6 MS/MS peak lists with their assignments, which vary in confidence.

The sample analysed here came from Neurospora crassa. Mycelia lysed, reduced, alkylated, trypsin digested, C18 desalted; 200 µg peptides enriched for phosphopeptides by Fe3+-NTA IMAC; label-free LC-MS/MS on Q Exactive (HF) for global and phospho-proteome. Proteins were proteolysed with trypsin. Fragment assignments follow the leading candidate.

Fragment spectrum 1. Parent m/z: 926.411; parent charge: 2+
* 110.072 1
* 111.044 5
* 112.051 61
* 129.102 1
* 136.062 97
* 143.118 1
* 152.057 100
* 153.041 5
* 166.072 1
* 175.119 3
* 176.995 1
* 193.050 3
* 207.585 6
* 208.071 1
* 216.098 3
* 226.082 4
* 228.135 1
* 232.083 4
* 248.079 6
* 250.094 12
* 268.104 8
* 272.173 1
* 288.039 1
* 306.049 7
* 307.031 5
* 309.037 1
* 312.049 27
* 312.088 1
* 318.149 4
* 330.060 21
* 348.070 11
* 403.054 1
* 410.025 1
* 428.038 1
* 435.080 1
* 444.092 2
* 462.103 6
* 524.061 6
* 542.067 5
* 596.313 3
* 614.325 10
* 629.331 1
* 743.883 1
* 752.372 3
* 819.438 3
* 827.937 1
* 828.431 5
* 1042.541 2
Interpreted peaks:
  175.12 y1+
  614.33 y6+
  228.14 b3+
  596.31 y6-H2O+
  143.12 a2+
  110.07 imm H
Rank 1: AVGAT[+79.9663]PAAHKSS[+79.9663]PPSASR
Certainty: 0.30
Also possible: AVGATPAAHKS[+79.9663]S[+79.9663]PPSASR 0.15; AVGAT[+79.9663]PAAHKS[+79.9663]SPPSASR 0.10; other 0.45
Too few site-determining ions to place the modification firmly.
Precursor neutral mass: 1850.807 Da

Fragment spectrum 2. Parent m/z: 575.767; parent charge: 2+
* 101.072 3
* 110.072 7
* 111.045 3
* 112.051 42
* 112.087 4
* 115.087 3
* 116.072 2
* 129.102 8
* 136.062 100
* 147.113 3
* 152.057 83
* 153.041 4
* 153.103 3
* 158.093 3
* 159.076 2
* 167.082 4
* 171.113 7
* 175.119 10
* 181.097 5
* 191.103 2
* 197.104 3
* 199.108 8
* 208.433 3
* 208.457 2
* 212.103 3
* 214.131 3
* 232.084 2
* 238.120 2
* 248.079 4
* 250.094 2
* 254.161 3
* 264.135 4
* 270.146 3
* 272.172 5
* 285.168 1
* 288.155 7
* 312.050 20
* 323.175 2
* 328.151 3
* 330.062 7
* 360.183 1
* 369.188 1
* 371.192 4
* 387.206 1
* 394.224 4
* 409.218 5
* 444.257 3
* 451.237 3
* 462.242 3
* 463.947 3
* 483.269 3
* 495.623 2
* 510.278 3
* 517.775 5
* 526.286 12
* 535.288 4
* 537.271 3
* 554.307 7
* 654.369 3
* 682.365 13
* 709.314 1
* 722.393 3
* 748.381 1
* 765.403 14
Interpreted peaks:
  191.10 y2+
  288.16 y3+
  214.13 b2+
  285.17 b3+
  483.27 b5+
  554.31 b6+
  682.37 b7+
  270.15 y3-H2O+
  371.19 y4-H3PO4+
  197.10 b2-NH3+
  765.40 b8-H3PO4+
  654.37 a7+
  101.07 imm Q
  112.09 imm R-NH3
Rank 1: GRAPTAQT[+79.9663]PTA
Certainty: 0.90
Molecular formula: C44H76N15O19P; Calculated monoisotopic mass: 1149.5180 Da; Precursor neutral mass: 1149.519 Da; Residues the ladder does not order: G1-R2, P4-T5, T10-A11

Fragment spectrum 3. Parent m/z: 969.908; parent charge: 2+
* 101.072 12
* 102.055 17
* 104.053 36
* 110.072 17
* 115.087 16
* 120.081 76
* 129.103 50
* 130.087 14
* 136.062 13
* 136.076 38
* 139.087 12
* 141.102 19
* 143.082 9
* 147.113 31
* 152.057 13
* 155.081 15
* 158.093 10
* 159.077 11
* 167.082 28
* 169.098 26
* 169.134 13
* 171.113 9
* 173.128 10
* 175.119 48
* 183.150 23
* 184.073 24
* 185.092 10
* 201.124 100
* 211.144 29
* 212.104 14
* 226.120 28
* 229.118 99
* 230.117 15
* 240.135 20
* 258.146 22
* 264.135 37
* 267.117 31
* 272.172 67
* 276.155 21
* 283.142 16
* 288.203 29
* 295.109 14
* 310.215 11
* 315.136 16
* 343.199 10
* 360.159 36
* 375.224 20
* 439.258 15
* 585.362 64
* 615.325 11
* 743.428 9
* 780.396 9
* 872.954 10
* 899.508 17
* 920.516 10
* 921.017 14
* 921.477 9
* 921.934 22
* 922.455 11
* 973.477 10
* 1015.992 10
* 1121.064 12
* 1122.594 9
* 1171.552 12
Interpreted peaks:
  147.11 y1+
  276.16 y2+
  375.22 y3+
  585.36 y5+
  743.43 y7+
  973.48 y9+
  229.12 b2+
  360.16 b3+
  129.10 y1-H2O+
  130.09 y1-NH3+
  258.15 y2-H2O+
  1171.55 y11-H3PO4+
  201.12 a2+
  310.22 int. PLV
  439.26 int. PLVE
  102.06 imm E
  104.05 imm M
  120.08 imm F
  136.08 imm Y
Rank 1: DIMYFT[+79.9663]DDDGTPLVEK
Certainty: 0.98
Molecular formula: C82H124N17O33PS; Calculated monoisotopic mass: 1937.8006 Da; Precursor neutral mass: 1937.801 Da; Residues the ladder does not order: D1-I2, Y4-D7, G10-T11, P12-L13

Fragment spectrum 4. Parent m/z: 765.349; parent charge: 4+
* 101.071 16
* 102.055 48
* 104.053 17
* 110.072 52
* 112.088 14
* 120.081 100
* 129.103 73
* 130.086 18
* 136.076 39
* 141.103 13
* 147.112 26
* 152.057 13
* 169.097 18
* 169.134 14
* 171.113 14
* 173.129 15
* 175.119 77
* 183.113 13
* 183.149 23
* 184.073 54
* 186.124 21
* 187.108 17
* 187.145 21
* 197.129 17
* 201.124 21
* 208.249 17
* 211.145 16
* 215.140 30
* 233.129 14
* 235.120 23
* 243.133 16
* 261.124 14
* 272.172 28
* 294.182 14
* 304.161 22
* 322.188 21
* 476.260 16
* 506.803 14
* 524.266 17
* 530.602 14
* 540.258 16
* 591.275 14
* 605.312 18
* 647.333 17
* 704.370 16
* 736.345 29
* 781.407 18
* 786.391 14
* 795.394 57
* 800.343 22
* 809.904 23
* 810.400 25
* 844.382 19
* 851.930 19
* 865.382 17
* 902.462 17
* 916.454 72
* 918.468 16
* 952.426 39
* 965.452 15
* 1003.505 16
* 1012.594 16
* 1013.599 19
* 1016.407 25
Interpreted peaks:
  175.12 y1+
  322.19 y2+
  524.27 y4+
  800.34 y6+
  844.38 b15++
  965.45 b17++
  736.35 y6-CH4SO+
  952.43 y8-CH4SO+
  795.39 b15-H3PO4++
  851.93 b16-H3PO4++
  916.45 b17-H3PO4++
  102.06 a1+
  101.07 imm Q
  104.05 imm M
  110.07 imm H
  112.09 imm R-NH3
  120.08 imm F
Rank 1: ERAQS[+79.9663]LAGHRPSSTELEISEM[+15.9949]EAMFR
Certainty: 0.50
Also possible: ERAQS[+79.9663]LAGHRPSSTELEISEMEAM[+15.9949]FR 0.15; ERAQSLAGHRPSS[+79.9663]TELEISEM[+15.9949]EAMFR 0.10; ERAQSLAGHRPS[+79.9663]STELEISEM[+15.9949]EAMFR 0.10; other 0.15
Too few site-determining ions to place the modification firmly.
Precursor neutral mass: 3057.367 Da

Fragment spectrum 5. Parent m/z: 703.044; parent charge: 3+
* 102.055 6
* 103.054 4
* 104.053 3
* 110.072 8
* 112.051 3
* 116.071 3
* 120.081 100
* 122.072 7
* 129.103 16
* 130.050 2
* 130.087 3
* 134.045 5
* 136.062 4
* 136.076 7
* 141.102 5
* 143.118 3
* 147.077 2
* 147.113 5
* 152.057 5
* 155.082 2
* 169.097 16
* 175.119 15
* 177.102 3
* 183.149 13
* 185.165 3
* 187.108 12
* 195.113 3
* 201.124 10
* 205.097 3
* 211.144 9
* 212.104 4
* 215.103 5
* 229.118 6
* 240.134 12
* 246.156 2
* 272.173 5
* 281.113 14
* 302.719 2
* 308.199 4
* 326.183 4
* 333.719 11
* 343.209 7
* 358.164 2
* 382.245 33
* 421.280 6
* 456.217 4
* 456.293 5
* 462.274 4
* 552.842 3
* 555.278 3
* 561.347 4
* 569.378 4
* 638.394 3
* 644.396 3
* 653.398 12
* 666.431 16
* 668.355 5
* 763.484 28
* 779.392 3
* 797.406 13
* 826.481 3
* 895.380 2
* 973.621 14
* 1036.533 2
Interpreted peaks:
  175.12 y1+
  246.16 y2+
  343.21 y3+
  456.29 y4+
  569.38 y5+
  666.43 y6+
  333.72 y6++
  763.48 y7+
  382.25 y7++
  973.62 y9+
  895.38 b8+
  326.18 y3-NH3+
  555.28 b6-H3PO4+
  668.36 b7-H3PO4+
  797.41 b8-H3PO4+
  1036.53 b11-H3PO4+
  185.17 a2+
  240.13 int. PAA
  308.20 int. PLP
  358.16 int. DLE
  421.28 int. LPPL
  102.06 imm E
Rank 1: VLSS[+79.9663]ADLEPAAPLPPLIPAR
Certainty: 0.55
Also possible: VLS[+79.9663]SADLEPAAPLPPLIPAR 0.40
Too few site-determining ions to place the modification firmly.
Precursor neutral mass: 2106.110 Da

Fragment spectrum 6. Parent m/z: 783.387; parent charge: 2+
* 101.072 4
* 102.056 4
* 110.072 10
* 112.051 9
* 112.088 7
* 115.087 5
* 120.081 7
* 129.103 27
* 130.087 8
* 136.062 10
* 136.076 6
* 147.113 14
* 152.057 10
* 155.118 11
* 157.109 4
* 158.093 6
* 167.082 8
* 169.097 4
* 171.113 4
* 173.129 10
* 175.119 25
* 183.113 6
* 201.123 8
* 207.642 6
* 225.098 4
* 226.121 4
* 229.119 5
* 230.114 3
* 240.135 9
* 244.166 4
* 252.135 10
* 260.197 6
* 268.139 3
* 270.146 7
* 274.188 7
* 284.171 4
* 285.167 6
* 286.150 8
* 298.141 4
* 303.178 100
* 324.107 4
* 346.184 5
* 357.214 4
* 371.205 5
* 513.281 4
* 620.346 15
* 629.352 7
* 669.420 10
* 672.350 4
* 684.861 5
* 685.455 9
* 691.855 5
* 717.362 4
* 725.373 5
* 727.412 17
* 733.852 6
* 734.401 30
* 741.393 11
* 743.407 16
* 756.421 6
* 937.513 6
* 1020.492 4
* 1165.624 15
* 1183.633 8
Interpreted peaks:
  175.12 y1+
  303.18 y2+
  727.41 y6+
  229.12 b2+
  157.11 y1-H2O+
  158.09 y1-NH3+
  285.17 y2-H2O+
  286.15 y2-NH3+
  513.28 y4-H2O+
  620.35 y11-H3PO4++
  298.14 b3-H2O+
  741.39 b7-H3PO4+
  371.21 b7-H3PO4++
  937.51 b9-H3PO4+
  1165.62 b11-H3PO4+
  201.12 a2+
  734.40 precursor-H3PO4++
  324.11 int. RS[+79.9663]
  101.07 imm Q
  112.09 imm R-NH3
Rank 1: LDSVTRS[+79.9663]PVLDQR
Certainty: 0.75
Also possible: LDS[+79.9663]VTRSPVLDQR 0.10; other 0.15
Too few site-determining ions to place the modification firmly.
Precursor neutral mass: 1564.759 Da